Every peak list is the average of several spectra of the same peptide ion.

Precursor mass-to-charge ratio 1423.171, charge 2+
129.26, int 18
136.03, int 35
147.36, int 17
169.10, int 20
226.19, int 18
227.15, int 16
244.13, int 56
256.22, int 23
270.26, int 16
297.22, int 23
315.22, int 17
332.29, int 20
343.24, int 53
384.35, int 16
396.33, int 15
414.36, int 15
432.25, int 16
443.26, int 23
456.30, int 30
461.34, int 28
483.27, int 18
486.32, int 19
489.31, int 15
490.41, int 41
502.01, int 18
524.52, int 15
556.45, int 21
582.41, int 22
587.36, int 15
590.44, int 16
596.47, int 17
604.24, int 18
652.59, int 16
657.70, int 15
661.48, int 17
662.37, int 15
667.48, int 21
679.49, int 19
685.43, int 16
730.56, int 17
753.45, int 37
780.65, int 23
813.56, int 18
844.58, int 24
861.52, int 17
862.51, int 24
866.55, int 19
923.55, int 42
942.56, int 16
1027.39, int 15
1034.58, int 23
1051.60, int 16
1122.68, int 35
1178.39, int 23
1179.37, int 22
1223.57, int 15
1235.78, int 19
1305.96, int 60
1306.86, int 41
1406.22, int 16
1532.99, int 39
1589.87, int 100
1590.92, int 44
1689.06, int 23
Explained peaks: y3 (332.29), y4 (461.34), y5 (590.44), y6 (753.45), y7 (866.55), y8 (923.55), y9 (1051.60), y10 (1122.68), y11 (1235.78), y14 (1532.99), y15 (1589.87), y16 (1689.06), b6 (679.49), y1-H2O (129.26), y3-NH3 (315.22), y4-H2O (443.26), y9-NH3 (1034.58), b4-H2O (490.41), b5-H2O (604.24), b6-H2O (661.48), b8-H2O (861.52), b8-NH3 (862.51), imm Y (136.03), y15 isotope (1590.92)
Putative peptide: ETYNNGEAFMVGPSLLAQGIYEEGQK [99%]
Mods: none | Calculated mass: 2844.3276 Da | Intensity explained: 44% | Bonds covered: 13 of 25 | Order not shown by the fragments: E1-G6, E7-M10, P13-L15, G24-K26

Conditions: Organism of origin: Zea mays. Which fragmentation method? HCD. Fragment masses are of low resolution, good to about 0.5 m/z.